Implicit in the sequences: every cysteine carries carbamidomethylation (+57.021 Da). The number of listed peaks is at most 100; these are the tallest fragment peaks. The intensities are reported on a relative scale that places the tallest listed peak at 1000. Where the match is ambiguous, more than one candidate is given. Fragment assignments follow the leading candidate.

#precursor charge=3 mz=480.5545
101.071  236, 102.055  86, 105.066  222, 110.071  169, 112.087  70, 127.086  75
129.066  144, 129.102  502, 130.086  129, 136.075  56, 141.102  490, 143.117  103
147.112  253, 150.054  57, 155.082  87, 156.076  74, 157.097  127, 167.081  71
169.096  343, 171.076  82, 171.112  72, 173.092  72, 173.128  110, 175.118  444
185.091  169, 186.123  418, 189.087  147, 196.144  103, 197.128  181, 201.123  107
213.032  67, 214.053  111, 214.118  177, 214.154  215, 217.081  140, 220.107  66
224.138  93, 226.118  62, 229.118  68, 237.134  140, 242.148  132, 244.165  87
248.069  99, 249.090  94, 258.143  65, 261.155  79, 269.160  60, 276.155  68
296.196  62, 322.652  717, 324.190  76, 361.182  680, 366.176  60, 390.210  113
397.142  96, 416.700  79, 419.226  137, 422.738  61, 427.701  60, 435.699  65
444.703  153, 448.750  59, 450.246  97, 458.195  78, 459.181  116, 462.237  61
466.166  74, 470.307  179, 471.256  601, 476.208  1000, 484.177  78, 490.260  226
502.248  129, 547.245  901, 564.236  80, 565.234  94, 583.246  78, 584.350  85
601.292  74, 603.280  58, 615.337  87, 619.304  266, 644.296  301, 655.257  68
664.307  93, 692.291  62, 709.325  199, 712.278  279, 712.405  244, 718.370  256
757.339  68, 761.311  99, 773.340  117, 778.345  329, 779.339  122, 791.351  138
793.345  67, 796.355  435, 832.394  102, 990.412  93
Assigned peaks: 175.118 y1 | 361.182 y3 | 476.208 y4 | 547.245 y5 | 644.296 y6 | 322.652 y6²⁺ | 990.412 y10 | 564.236 y11²⁺ | 214.118 b2 | 450.246 b4 | 709.325 b7 | 796.355 b8 | 458.195 y4-H2O | 459.181 y4-NH3 | 692.291 b7-NH3 | 778.345 b8-H2O | 186.123 a2 | 397.142 internal HGSD | 102.055 immonium E | 110.071 immonium H | 112.087 immonium R-NH3
Leading candidate: NVVHGSDSPAN(+0.98)GER, 99%
Modifications: deamidation on N11
Intensity explained: 39%
Cleavages seen: 9 of 13
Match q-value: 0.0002
Stretches of unproven order: N1-V2, G5-D7, G12-E13

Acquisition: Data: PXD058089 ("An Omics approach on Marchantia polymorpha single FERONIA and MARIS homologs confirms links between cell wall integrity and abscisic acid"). The sample under study is from Marchantia polymorpha. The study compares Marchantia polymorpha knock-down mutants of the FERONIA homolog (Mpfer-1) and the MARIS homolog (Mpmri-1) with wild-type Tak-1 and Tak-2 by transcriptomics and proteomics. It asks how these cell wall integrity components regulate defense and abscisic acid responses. Recorded for this sample: run type: fraction series; material: thallus with rhizoids; pooled conditions: Tak-1, Tak-2, Mpfer-1, Mpmri-1; extract: strong cation exchange fractionation; fraction: SCX fraction 5. Enzymatic digestion was performed using trypsin. Data were collected with HCD fragmentation on Q Exactive Plus.